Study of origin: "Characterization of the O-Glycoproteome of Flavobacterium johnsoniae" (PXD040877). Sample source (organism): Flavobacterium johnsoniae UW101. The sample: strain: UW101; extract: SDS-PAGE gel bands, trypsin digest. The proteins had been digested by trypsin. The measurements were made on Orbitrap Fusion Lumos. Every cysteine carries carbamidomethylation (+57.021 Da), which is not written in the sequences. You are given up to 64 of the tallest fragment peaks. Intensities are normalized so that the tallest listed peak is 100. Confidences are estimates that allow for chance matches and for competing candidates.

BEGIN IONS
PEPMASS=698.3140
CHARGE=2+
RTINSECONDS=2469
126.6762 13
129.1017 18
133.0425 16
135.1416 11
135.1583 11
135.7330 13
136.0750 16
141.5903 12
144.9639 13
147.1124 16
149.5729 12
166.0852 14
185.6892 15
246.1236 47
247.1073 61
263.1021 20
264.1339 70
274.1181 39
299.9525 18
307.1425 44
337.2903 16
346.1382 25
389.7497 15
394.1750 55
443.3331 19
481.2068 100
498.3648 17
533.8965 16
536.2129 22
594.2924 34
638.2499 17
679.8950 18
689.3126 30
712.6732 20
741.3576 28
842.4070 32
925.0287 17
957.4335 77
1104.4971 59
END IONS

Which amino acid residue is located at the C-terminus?
Lysine, i.e. K.

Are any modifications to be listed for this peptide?
None to report.

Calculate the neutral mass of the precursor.
Mass (neutral) 1394.613 Da, computed as (m/z − 1.00728) × 2.

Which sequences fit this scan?
1) QYFDTFLSSCK (prob. 0.99)

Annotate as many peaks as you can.
129.1017 [y1-H2O], 133.0425 [Imm-C(cam)], 136.0750 [Imm-Y], 147.1124 [y1], 263.1021 [int FD], 264.1339 [a2], 274.1181 [b2-H2O], 307.1425 [y2], 394.1750 [y3], 481.2068 [y4], 536.2129 [b4-H2O], 594.2924 [y5], 638.2499 [b5-NH3], 689.3126 [prec-H2O 2+], 741.3576 [y6], 842.4070 [y7], 957.4335 [y8], 1104.4971 [y9]